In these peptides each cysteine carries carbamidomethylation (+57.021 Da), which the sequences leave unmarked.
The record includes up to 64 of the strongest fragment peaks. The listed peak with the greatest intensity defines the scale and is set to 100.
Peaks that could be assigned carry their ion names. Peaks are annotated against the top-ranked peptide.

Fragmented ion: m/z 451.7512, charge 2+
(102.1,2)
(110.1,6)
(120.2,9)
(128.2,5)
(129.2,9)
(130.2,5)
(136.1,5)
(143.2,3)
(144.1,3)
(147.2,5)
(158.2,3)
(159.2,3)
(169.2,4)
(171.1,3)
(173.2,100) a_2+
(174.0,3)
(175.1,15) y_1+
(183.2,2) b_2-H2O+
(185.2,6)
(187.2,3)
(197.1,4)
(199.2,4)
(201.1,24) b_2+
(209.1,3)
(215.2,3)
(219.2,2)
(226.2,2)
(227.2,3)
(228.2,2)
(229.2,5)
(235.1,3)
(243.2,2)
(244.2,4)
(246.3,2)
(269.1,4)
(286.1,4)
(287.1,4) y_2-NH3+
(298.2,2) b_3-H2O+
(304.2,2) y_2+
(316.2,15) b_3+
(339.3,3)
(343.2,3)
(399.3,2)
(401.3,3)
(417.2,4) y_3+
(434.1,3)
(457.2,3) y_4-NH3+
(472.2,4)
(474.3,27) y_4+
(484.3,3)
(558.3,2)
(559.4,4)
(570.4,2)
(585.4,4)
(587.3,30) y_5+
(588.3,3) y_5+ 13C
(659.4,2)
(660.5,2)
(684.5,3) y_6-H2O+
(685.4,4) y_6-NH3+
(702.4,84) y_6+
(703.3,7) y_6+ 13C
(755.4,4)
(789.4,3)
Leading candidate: SIDLGLER, probability 99%
PTMs: none
Elemental formula: C38H67N11O14
Share of listed intensity explained: 66%
Cleavages seen: 6 of 7
Precursor neutral mass: 901.488 Da

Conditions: The biological source of the sample is Salmonella phage SPN3US. Sample details: material: cells; medium: M9CA medium with glucose. Protein cleavage by trypsin. The experiment used Orbitrap Fusion Lumos as its mass spectrometer. MS2 resolution: low (0.5 m/z tolerance).